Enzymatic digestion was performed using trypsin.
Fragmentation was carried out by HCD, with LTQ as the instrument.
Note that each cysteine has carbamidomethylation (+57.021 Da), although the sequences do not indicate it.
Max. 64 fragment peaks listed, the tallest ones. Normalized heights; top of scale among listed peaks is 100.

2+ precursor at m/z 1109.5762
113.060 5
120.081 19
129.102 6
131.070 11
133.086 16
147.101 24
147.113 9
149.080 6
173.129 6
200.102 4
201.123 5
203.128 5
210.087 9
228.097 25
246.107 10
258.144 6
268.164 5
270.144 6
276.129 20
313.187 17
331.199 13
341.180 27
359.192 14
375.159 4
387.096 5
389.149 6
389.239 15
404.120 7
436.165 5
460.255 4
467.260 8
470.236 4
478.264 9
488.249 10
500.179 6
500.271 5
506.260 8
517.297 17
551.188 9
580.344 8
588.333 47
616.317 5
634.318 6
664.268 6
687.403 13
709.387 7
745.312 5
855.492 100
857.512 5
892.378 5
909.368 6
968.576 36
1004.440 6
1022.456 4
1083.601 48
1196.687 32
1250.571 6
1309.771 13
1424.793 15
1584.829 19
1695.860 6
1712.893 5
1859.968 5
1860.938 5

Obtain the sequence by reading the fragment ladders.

Given a precursor m/z of 1109.5762 and a charge of 2+, the neutral mass equals 2217.138 Da.

y ions, from the C-terminus, starting at water plus a proton (19.018):
y1 147.113: +128.095 = K
y3 389.239: +242.126 = maybe E + L/I, or K + N; order not shown
y4 517.297: +128.058 = Q
y5 588.333: +71.036 = A
y6 687.403: +99.070 = V
y8 855.492: +168.089 = maybe A + P; order not shown
y9 968.576: +113.084 = L/I
y10 1083.601: +115.025 = D
y11 1196.687: +113.086 = L/I
y12 1309.771: +113.084 = L/I
y13 1424.793: +115.022 = D
y14 1584.829: +160.036 = C(+57.02)
y15 1712.893: +128.064 = Q
y16 1859.968: +147.075 = F
Step from the last y ion to MH+: 358.18 = a stretch that the mass alone does not identify

The b-ion series, read from the N-terminus, with a start of 1.007 (one proton):
b(n) 246.107: +245.100 = maybe M + N; order not shown
b(n) 359.192: +113.085 = L/I
b(n) 506.260: +147.068 = F
b(n) 634.318: +128.058 = Q
b(n) 909.368: +275.050 = maybe C(+57.02) + D; order not shown
b(n) 1022.456: +113.088 = L/I
b(n) 1250.571: +228.115 = maybe D + L/I, or E + V; order not shown

What the steps support is [gap 245.100]LFQCDLLDL[gap 168.089]VAQ[gap 242.126]K; they leave the rest open. Any L could be I.

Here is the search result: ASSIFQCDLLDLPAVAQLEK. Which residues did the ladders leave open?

- ASS: calculated 245.101, observed 245.100
- PA: calculated 168.090, observed 168.089
- LE: calculated 242.127, observed 242.126
The whole peptide comes to 2217.135 Da, against 2217.138 measured.

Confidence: near certain
Explained peaks: 120.081 -> imm F, 129.102 -> y1-H2O, 147.113 -> y1, 173.129 -> internal SI-CO, 200.102 -> internal AQ, 201.123 -> internal SI, 228.097 -> b3-H2O, 246.107 -> b3, 258.144 -> y2-H2O, 268.164 -> internal PAV, 313.187 -> internal AQL, 331.199 -> a4, 341.180 -> b4-H2O, 359.192 -> b4, 389.149 -> internal CDL, 389.239 -> y3, 404.120 -> internal QCD, 436.165 -> internal FQC, 467.260 -> internal PAVAQ, 478.264 -> a5, 488.249 -> b5-H2O, 500.271 -> y4-NH3, 506.260 -> b5, 517.297 -> y4, 551.188 -> internal FQCD, 580.344 -> internal PAVAQL, 588.333 -> y5, 634.318 -> b6, 687.403 -> y6, 855.492 -> y8, 909.368 -> b8, 968.576 -> y9, 1004.440 -> b9-H2O, 1022.456 -> b9, 1083.601 -> y10, 1196.687 -> y11, 1250.571 -> b11, 1309.771 -> y12, 1424.793 -> y13, 1584.829 -> y14, 1695.860 -> y15-NH3, 1712.893 -> y15, 1859.968 -> y16